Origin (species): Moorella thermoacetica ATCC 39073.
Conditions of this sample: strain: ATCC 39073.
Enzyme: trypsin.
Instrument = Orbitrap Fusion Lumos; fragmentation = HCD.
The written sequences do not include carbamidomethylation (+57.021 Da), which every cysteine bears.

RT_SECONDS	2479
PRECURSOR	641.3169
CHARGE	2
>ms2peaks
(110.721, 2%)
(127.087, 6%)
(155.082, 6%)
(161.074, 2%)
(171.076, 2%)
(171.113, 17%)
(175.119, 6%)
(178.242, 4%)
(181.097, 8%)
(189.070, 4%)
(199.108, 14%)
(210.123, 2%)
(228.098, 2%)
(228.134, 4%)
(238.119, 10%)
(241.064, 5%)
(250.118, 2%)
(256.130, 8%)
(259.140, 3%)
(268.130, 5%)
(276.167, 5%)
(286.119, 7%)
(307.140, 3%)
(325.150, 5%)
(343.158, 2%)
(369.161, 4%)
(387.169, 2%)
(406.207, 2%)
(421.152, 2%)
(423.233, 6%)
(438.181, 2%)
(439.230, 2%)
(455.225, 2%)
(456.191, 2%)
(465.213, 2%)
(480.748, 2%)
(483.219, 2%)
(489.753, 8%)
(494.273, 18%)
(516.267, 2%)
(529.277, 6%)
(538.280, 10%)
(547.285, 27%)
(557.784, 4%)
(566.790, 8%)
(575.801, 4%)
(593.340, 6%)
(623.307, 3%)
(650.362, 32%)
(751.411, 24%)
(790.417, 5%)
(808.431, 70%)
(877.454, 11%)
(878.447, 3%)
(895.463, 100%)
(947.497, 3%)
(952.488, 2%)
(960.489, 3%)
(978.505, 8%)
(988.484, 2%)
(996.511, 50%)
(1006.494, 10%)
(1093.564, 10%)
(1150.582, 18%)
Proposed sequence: MGPTSGTGVAFTR
Probability: 0.99
Modifications: none; Theoretical neutral mass: 1280.6183 Da; Share of listed intensity explained: 87%; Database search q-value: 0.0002; Order not shown by the fragments: none
Marked peaks: 127.087 (int(GP-CO)); 155.082 (int(GP)); 161.074 (a2+); 171.113 (int(VA)); 175.119 (y1+); 181.097 (int(PT-H2O)); 189.070 (b2+); 199.108 (int(PT)); 228.134 (int(GVA)); 238.119 (int(GPT-H2O)); 256.130 (int(GPT)); 259.140 (y2-NH3+); 276.167 (y2+); 286.119 (b3+); 369.161 (b4-H2O+); 387.169 (b4+); 406.207 (y3-NH3+); 423.233 (y3+); 439.230 (y9-H2O++); 456.191 (b5-H2O+); 489.753 (y10-H2O++); 494.273 (y4+); 538.280 (y11-H2O++); 547.285 (y11++); 566.790 (y12-H2O++); 575.801 (y12++); 593.340 (y5+); 650.362 (y6+); 751.411 (y7+); 790.417 (y8-H2O+); 808.431 (y8+); 877.454 (y9-H2O+); 895.463 (y9+); 978.505 (y10-H2O+); 996.511 (y10+); 1093.564 (y11+); 1150.582 (y12+)